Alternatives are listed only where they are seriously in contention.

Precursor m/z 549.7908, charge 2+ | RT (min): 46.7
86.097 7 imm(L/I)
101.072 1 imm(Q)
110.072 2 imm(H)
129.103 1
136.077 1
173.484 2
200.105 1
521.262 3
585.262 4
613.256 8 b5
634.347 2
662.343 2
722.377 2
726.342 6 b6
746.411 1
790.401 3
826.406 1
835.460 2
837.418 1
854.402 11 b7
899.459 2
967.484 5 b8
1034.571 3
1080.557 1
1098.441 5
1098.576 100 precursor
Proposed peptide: RM[Oxidation]DGHIQLI (confidence 99%)
Modifications: oxidation on M2 | Error: +1.7 ppm | Bond coverage: 4 of 8 | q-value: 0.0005 | Residues whose order the peaks leave open: R1-H5

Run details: Source species: Homo sapiens. Conditions of this sample: run type: fraction series; strain: SK-N-MC expressing HLA-A*02:01; material: cells; health: Ewing sarcoma; treatment: untreated; extract: HLA class I peptides (bb7.2 immunoprecipitation); fraction: 2. The peptides were analyzed without enzymatic digestion. The instrument in this experiment was Orbitrap Fusion.